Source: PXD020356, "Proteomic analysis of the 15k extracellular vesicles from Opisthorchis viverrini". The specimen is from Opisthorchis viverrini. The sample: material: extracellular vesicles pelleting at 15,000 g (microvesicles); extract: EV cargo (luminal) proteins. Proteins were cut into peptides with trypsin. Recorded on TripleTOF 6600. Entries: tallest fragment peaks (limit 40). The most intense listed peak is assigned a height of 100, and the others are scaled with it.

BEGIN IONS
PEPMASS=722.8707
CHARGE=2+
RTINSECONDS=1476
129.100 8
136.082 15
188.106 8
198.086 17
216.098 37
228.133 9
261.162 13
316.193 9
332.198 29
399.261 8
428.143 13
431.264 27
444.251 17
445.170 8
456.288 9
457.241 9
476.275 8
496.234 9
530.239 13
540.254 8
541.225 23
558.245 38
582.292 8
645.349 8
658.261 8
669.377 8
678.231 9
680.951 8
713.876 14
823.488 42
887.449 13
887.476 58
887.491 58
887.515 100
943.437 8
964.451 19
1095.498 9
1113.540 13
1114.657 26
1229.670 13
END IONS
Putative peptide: NTDNLPM(+15.99)VLVANK
Conf.: high, 90%
PTMs: oxidation on M7; Calculated mass: 1443.7392 Da; Mass error: -8.5 ppm; Bond coverage: 5 of 12; Order not shown by the fragments: N1-T2, D3-N4, P6-L9, A11-K13
Marked peaks:
887.491: y8
558.245: b5
216.098: b2
332.198: y3
431.264: y4
541.225: b5-17
198.086: b2-18
444.251: y8^2
713.876: precursor-18^2
428.143: b4-17
1113.540: b10
1229.670: y11
228.133: internal NL
445.170: b4
188.106: a2